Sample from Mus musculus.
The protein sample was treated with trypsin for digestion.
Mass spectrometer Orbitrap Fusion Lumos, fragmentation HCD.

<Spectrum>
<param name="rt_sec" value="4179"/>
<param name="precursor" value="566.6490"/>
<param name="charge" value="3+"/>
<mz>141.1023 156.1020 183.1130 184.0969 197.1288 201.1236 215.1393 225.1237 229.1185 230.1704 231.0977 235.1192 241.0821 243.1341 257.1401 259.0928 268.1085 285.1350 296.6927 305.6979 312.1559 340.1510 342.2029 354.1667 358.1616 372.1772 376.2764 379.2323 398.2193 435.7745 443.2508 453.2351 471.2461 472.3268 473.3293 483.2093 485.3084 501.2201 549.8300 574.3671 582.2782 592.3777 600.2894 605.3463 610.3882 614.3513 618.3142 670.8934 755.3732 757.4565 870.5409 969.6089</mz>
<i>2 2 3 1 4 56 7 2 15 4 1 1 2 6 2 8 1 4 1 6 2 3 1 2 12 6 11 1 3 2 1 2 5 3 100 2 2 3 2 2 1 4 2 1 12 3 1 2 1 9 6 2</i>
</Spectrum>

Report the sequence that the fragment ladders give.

Converting the precursor at m/z 566.6490 (3+) to neutral mass gives 1696.925 Da.

Take water plus a proton (19.018) as the start and read the y series from the C-terminus:
y1 376.2764: +357.2586 = K(+229.16)
y2 473.3293: +97.0529 = P
y3 610.3882: +137.0589 = H
y4 757.4565: +147.0683 = F
y5 870.5409: +113.0844 = L/I
y6 969.6089: +99.0680 = V
Difference between MH+ and the last y ion: 728.32 = residues left unassigned

Beginning at a proton (1.007), read the b ions from the N-terminus:
b2 229.1185: +228.1112 = tentatively D + L/I, or E + V, or M + P, order unknown
b3 358.1616: +129.0431 = E
b4 471.2461: +113.0845 = L/I
b5 600.2894: +129.0433 = E

Across the two ladders, b 600.2894 to the complement of y 969.6089: 129.04 = E

These singly charged ions give only part of the sequence: <228.1112>ELEEVLFHPK(tmt). Read L as L or I.

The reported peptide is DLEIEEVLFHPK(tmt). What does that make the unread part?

228.1112 = DL (calculated 228.111)
Total: 1696.924 Da calculated, 1696.925 Da from the precursor.

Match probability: 0.99
Marked peaks:
| m/z | ion |
|---|---|
| 201.1236 | a2 |
| 215.1393 | LE-CO internal |
| 225.1237 | LE-H2O internal |
| 229.1185 | b2 |
| 230.1704 | cleaved tag |
| 231.0977 | EE-CO internal |
| 235.1192 | HP internal |
| 241.0821 | EE-H2O internal |
| 243.1341 | LE internal |
| 257.1401 | FH-CO internal |
| 259.0928 | EE internal |
| 285.1350 | FH internal |
| 305.6979 | y3(2+) |
| 340.1510 | b3-H2O |
| 342.2029 | EVL internal |
| 354.1667 | EIE-H2O internal |
| 358.1616 | b3 |
| 372.1772 | EIE internal |
| 376.2764 | y1 |
| 379.2323 | y4(2+) |
| 398.2193 | LFH internal |
| 435.7745 | y5(2+) |
| 443.2508 | a4 |
| 453.2351 | b4-H2O |
| 471.2461 | b4 |
| 473.3293 | y2 |
| 485.3084 | y6(2+) |
| 501.2201 | EIEE internal |
| 549.8300 | y7(2+) |
| 582.2782 | b5-H2O |
| 592.3777 | y3-H2O |
| 600.2894 | b5 |
| 605.3463 | y8-H2O(2+) |
| 610.3882 | y3 |
| 614.3513 | y8(2+) |
| 670.8934 | y9(2+) |
| 757.4565 | y4 |
| 870.5409 | y5 |
| 969.6089 | y6 |